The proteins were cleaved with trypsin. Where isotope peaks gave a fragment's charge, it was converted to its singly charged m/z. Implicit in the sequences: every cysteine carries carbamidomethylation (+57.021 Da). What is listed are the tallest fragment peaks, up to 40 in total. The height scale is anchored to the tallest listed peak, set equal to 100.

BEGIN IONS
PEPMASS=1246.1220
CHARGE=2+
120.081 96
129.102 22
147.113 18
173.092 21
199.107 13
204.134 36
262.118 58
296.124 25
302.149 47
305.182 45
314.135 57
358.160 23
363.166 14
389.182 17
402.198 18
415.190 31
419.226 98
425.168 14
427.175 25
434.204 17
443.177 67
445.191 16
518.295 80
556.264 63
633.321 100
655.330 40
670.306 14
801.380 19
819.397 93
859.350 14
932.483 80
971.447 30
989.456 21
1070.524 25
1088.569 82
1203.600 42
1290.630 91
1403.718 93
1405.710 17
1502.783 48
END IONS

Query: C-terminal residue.
Lysine, K.

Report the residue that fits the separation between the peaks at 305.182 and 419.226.
The gap comes to 114.044. The residue that fits is asparagine (N), residue mass 114.043.

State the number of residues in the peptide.
It has 23 residues.

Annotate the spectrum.
y1 +K (147.11), y2 +G (204.13), y3 +T (305.18), y4 +N (419.23), y5 +V (518.30), y6 +D (633.32), y7 +W (819.40), y8 +L (932.48), y10 +GV (1088.57), y11 +D (1203.60), y12 +S (1290.63), y13 +L (1403.72), y14 +V (1502.78), b2 +AT (173.09), b4 +FN (434.20), b9 (989.46), y1-H2O (129.10), y4-NH3 (402.20), b3-H2O (302.15), b8-NH3 (859.35), b9-H2O (971.45), b10-H2O (1070.52), PT internal (199.11), FN internal (262.12), PTD-H2O internal (296.12), PTD internal (314.14), DEL internal (358.16), TFN internal (363.17), PTDE internal (443.18), PTDEL internal (556.26), PTDELV internal (655.33), imm. F (120.08)

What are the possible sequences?
ATFNPTDELVLSDGVLWDVNTGK
Reliability: 99%

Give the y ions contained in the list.
y1, y2, y3, y4, y5, y6, y7, y8, y10, y11, y12, y13 and y14.

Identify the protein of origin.
Protein mahjong (LOC118278579, A0A9R0E6Q5, Spodoptera frugiperda), residues 1196 to 1218; the same sequence is also encoded elsewhere (other genes: 2).

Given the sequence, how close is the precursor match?
Theoretical m/z = 1246.1212, thus error = +0.6 ppm.

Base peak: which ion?
The signal at m/z 633.321 corresponds to y6, namely the last 6 residues (DVNTGK), charge 1+.